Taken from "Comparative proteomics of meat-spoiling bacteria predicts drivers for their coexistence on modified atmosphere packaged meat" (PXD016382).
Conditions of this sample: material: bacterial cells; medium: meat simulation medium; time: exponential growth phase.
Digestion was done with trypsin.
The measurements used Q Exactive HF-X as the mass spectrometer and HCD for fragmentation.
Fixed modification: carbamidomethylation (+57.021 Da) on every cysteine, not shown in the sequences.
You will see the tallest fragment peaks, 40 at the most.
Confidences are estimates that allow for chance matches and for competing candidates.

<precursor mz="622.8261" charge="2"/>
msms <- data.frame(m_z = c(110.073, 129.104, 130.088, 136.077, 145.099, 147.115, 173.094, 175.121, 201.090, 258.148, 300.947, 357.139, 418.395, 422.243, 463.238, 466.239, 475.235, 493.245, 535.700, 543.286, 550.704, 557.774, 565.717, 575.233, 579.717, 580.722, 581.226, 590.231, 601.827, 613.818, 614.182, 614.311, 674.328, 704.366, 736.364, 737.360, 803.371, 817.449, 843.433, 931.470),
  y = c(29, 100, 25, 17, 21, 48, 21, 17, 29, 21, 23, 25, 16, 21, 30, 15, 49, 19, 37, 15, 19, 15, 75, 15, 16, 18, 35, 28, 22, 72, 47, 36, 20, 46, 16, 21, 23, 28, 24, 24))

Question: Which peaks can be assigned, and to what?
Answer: y1 +K = 147.115, y3 +FQ = 422.243, y5 +HD = 674.328, y6 +E = 803.371, y7 +K = 931.470, y7++ = 466.239, b2 +EA = 201.090, y1-H2O = 129.104, y1-NH3 = 130.088, y2-NH3 = 258.148, a2 = 173.094, p-H2O++ = 613.818, p-NH3++ = 614.311, imm(H) = 110.073

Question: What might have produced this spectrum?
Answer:
* EAIKEHDFQK, probability 99%

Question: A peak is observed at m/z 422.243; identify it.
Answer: m/z 422.243 is assigned as y3, that is, the last 3 residues (FQK), charge 1+.

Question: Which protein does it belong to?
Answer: diphosphomevalonate decarboxylase (mvaD, A0AAW9K9M8, Carnobacterium maltaromaticum), residues 221 to 230.

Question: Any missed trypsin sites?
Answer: After K4; 1 in total.